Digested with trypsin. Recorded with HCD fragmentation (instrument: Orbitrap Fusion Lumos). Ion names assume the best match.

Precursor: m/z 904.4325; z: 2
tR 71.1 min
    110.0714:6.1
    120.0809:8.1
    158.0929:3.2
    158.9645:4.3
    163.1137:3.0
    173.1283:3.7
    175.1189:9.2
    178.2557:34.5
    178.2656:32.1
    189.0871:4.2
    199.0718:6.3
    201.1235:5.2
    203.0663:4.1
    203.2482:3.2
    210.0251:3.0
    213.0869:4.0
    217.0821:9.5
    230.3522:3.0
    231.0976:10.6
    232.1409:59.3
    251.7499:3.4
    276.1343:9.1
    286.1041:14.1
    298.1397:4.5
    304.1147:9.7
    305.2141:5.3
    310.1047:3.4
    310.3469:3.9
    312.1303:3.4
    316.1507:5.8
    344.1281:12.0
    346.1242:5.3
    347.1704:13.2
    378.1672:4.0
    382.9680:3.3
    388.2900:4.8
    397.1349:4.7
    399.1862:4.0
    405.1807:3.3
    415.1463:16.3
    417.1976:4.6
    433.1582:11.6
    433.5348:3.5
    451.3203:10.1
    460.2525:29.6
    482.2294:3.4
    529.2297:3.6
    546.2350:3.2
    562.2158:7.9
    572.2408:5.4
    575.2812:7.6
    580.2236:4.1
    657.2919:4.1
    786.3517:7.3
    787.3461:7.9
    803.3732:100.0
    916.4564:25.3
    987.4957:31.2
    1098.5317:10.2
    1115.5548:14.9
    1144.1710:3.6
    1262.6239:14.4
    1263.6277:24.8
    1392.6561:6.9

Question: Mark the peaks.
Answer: 175.1189 y1; 232.1409 y2; 347.1704 y3; 460.2525 y4; 575.2812 y5; 803.3732 y7; 916.4564 y8; 987.4957 y9; 1115.5548 y10; 1262.6239 y11; 201.1235 b2; 316.1507 b3; 417.1976 b4; 158.0929 y1-NH3; 786.3517 y7-NH3; 1098.5317 y10-NH3; 298.1397 b3-H2O; 399.1862 b4-H2O; 173.1283 a2; 189.0871 internal-DT-CO; 199.0718 internal-DT-H2O; 203.0663 internal-SD; 213.0869 internal-TE-H2O; 217.0821 internal-DT; 231.0976 internal-TE; 276.1343 internal-FQ; 286.1041 internal-SDT-H2O; 304.1147 internal-SDT; 344.1281 internal-PMD; 346.1242 internal-DTE; 378.1672 internal-TEF; 405.1807 internal-EFQ; 433.1582 internal-SDTE; 572.2408 internal-PMDLD; 120.0809 immonium F

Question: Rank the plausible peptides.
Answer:
* ISDTEFQALPMDLDGR: firm, 99%

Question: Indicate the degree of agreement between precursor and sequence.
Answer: The deviation from the calculated m/z of 904.4302 is +2.6 ppm.

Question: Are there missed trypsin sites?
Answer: No site was missed.